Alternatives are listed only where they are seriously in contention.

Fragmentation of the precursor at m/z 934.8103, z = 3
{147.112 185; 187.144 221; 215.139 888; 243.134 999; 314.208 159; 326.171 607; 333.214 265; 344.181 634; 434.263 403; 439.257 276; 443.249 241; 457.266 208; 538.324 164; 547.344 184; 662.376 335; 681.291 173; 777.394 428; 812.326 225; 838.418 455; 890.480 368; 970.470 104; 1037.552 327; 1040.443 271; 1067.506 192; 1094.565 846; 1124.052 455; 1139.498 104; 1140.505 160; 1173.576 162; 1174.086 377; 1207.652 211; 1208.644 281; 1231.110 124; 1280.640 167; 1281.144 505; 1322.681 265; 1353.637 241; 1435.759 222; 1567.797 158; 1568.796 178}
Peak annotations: 147.112 (y1 +K); 333.214 (y3 +SV); 434.263 (y4 +T); 547.344 (y5 +I); 662.376 (y6 +D); 777.394 (y7 +D); 890.480 (y8 +I); 1037.552 (y9 +F); 1094.565 (y10 +G); 1207.652 (y11 +L); 1322.681 (y12 +D); 1435.759 (y13 +L); 1067.506 (y19++); 1124.052 (y20++ +L); 1173.576 (y21++ +V); 1280.640 (y23++ +TL); 243.134 (b2 +IE); 344.181 (b3 +T); 457.266 (b4 +L); 326.171 (b3-H2O); 439.257 (b4-H2O); 538.324 (b5-H2O); 215.139 (a2); 314.208 (internal TLV); 443.249 (internal ETLV); 1174.086 (y21++ isotope)
Sequence: IETLVLDEADHMLDLGFIDDITSVK
Reliability: 0.99
Modifications: none
Molecular formula: C124H200N28O43S
Theoretical neutral mass: 2801.4045 Da
Cleavages seen: 17 of 24
Taxon: Bdellovibrio bacteriovorus
Measured neutral mass: 2801.409 Da

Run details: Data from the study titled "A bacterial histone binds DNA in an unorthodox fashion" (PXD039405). Peptides were generated by digestion with trypsin. Frag. method: HCD.